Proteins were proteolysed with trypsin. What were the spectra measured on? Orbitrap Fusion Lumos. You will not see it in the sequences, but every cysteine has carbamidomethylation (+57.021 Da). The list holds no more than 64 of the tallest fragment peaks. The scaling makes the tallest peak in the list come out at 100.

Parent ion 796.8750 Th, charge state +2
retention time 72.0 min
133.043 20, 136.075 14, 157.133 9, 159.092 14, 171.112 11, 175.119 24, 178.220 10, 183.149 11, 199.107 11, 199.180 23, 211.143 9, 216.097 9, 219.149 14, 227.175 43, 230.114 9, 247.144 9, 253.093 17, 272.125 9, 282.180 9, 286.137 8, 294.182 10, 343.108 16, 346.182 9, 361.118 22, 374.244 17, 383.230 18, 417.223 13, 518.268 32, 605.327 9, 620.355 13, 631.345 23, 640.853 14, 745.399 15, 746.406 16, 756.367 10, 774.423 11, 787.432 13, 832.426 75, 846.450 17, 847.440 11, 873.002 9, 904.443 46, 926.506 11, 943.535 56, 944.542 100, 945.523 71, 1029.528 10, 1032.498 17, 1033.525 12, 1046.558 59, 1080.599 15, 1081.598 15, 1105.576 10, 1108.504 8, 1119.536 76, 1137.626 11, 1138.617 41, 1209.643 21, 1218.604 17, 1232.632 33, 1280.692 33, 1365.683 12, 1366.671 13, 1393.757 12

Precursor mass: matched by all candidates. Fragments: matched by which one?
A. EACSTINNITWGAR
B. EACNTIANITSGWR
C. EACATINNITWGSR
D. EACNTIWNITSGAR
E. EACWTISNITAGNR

E (EACWTISNITAGNR). Number of matched b and y ions: 3 for A, 4 for B, 4 for C, 3 for D and 11 for E.

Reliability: almost certain, 99%
Explained peaks: 175.12 is y1, 346.18 is y3, 417.22 is y4, 518.27 is y5, 631.35 is y6, 745.40 is y7, 832.43 is y8, 945.52 is y9, 1046.56 is y10, 1232.63 is y11, 361.12 is b3, 1029.53 is y10-NH3, 343.11 is b3-H2O, 230.11 is int. TAG, 133.04 is Imm-C(cam), 159.09 is Imm-W
Likely interfering peptide: ILFVSQGSEIASQGR/2 at m/z 796.42, with 227.18 is b2, 374.24 is b3, 904.44 is y9, 1119.54 is y11, 1218.60 is y12, 1365.68 is y13